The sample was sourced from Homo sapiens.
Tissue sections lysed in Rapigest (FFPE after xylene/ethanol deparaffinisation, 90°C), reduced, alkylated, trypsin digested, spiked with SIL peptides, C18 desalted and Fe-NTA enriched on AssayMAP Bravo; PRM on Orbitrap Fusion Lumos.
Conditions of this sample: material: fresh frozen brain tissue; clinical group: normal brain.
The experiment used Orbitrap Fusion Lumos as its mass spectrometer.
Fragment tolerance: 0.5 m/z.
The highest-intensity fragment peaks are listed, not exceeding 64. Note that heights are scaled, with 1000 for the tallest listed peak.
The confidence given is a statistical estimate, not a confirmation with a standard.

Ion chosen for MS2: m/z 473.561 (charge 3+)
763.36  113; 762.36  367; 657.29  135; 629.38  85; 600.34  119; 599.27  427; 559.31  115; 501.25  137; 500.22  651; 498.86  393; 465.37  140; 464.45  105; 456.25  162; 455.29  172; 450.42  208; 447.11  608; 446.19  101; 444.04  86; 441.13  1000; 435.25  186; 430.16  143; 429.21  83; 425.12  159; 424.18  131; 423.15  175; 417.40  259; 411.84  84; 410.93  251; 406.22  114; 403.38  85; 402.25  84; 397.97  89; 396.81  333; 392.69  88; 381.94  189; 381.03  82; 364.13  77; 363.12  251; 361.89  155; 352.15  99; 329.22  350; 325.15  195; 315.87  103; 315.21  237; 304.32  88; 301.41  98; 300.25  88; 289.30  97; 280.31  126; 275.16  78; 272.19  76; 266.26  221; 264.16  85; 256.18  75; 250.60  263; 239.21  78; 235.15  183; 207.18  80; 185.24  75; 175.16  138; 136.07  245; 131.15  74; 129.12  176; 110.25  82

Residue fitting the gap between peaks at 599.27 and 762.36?
With a residue mass of 163.06, tyrosine (Y) matches the gap of 163.09.

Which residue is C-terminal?
Residue: arginine (R).

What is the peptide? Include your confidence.
- VRS(ph)PHYVHSTR [very strong, 99%]

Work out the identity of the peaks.
175.16 (y1), 363.12 (y3), 500.22 (y4), 599.27 (y5), 300.25 (y5++), 762.36 (y6), 450.42 (y7++), 498.86 (y8++), 256.18 (b2), 423.15 (b3), 657.29 (b5), 329.22 (b5++), 239.21 (b2-NH3), 325.15 (b3-H3PO4), 559.31 (b5-H3PO4), 280.31 (b5-H3PO4++), 361.89 (b6-H3PO4++), 381.94 (y6++ or b9+++), 441.13 (precursor-H3PO4+++), 136.07 (immonium Y), 364.13 (y3 iso1), 501.25 (y4 iso1), 600.34 (y5 iso1), 763.36 (y6 iso1)

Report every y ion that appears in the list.
y1, y3, y4, y5, y6, y7 and y8.

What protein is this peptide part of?
FERM domain-containing protein 4A (FRMD4A, Q9P2Q2), residues 679 to 689.

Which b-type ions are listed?
b2, b3 and b5.